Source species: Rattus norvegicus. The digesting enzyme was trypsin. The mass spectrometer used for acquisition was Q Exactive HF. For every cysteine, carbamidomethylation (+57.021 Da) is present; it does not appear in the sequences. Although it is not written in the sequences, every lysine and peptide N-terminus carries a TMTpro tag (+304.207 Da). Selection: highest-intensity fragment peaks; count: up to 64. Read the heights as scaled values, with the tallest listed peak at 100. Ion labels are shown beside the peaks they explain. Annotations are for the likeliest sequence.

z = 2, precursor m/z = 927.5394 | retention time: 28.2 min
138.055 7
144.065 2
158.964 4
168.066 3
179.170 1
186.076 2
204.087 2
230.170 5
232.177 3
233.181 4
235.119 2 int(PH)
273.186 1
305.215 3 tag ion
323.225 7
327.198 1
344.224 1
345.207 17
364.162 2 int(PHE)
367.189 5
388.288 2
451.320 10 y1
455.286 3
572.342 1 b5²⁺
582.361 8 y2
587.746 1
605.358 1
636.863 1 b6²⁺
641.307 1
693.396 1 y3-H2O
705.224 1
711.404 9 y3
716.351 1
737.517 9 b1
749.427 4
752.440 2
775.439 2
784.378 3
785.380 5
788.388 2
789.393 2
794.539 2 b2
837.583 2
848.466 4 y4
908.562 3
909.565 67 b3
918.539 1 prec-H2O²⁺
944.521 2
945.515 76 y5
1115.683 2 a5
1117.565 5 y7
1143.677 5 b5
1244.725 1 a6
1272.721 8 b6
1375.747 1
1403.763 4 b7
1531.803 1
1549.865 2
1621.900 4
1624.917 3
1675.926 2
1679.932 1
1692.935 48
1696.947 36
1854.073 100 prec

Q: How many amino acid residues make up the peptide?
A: It contains 8 residues.

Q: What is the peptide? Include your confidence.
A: {"KGDPHEMK": "99%"}

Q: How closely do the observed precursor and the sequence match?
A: Expected m/z 927.5398; deviation -0.5 ppm.

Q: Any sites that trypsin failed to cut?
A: 1; cleavage was missed after K1.

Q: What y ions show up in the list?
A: y1, y2, y3, y4, y5 and y7.